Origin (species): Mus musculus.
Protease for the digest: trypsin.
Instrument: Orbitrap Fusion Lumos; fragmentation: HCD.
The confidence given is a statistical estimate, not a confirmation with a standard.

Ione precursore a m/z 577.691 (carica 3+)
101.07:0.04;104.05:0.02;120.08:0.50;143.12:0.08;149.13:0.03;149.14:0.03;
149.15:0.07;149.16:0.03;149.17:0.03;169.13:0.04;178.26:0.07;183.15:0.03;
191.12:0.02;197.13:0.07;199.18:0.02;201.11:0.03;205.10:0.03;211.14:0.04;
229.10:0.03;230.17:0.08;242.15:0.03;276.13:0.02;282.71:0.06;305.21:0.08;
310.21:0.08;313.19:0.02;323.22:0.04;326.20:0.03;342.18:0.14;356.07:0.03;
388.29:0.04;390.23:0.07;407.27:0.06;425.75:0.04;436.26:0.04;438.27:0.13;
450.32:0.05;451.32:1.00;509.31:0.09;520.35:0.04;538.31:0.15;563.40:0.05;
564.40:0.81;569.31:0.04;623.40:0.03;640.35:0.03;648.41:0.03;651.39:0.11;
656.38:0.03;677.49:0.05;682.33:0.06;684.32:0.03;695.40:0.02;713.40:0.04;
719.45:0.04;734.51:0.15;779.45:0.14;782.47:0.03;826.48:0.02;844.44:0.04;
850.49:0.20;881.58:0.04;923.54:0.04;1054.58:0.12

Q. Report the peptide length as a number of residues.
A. 13 residues in total.

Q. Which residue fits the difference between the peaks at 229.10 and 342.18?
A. The peaks are 113.08 apart, matching leucine or isoleucine (L/I) with residue mass 113.08.

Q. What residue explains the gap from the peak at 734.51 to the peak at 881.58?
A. That is a gap of 147.07, so it matches phenylalanine (F) (residue mass 147.07).

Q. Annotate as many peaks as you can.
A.
101.07 → immonium Q
104.05 → immonium M
120.08 → immonium F
169.13 → internal PV-CO
183.15 → internal PI-CO
197.13 → internal PV
201.11 → a2+
205.10 → internal FG
211.14 → internal PI
229.10 → b2+
242.15 → internal IQ
276.13 → internal AFG
282.71 → y2++
305.21 → intact tag
310.21 → internal IPV
313.19 → internal IQA
342.18 → b3+
407.27 → internal PIPV
438.27 → internal PVIQ
451.32 → y1+
509.31 → internal PVIQA
520.35 → internal PIPVI
538.31 → b5+
564.40 → y2+
623.40 → a6+
648.41 → internal PIPVIQ
651.39 → b6+
656.38 → internal PVIQAF
677.49 → y3+
734.51 → y4+
779.45 → b7+
850.49 → b8+
881.58 → y5+
1054.58 → b10+

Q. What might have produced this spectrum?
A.
#1 MPIPVIQAFGILK(tmtpro) (firm, 98%)